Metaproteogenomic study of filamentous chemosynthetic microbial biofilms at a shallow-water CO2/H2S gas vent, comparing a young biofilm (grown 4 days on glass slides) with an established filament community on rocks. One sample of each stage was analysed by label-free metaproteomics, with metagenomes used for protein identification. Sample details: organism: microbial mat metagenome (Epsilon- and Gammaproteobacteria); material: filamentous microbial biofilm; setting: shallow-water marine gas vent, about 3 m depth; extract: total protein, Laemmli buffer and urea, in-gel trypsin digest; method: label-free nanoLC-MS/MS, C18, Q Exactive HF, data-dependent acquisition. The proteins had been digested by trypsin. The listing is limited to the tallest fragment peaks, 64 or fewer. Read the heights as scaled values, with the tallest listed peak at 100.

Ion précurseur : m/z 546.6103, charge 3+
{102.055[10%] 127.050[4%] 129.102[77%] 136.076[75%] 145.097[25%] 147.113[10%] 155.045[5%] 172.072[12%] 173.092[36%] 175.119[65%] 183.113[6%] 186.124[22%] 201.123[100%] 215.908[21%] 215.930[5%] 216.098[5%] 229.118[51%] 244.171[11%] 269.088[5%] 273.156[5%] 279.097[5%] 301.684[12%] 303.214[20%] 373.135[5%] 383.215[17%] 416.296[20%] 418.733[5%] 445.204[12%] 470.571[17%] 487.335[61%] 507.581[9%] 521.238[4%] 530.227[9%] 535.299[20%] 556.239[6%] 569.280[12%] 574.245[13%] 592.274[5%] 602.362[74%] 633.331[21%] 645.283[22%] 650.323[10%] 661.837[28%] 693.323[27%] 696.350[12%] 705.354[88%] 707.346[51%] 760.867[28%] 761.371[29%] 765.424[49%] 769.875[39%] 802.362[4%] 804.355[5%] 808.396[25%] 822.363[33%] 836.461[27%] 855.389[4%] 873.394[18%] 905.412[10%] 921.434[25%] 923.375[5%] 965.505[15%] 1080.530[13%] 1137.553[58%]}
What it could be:
* VESGKGDEAYDAIKR (confidence 0.99)
Chemical formula: C69H112N20O26
Backbone bonds with an ion: 14 of 14
Stretches of unproven order: none
Peak assignments:
102.055 immonium E
136.076 immonium Y
175.119 y1+
186.124 internal GK
201.123 a2+
229.118 b2+
244.171 y4++
273.156 internal SGK
279.097 internal YD
301.684 y5++
303.214 y2+
373.135 internal GDEA
383.215 y6++
416.296 y3+
418.733 y7++
470.571 y13+++
487.335 y4+
569.280 y10++
602.362 y5+
633.331 y11++
661.837 y12++
696.350 y13-H2O++
705.354 y13++
760.867 y14-H2O++
761.371 y14-H2O++ 13C
765.424 y6+
769.875 y14++
802.362 b8+
836.461 y7+
855.389 b9-H2O+
873.394 b9+
965.505 y8+
1080.530 y9+
1137.553 y10+
Looks chimeric with: GNNTGDNFVR (2+, m/z 547.26): b2+ 172.072, y4+ 535.299, y5+ 650.323, y6+ 707.346, y7+ 808.396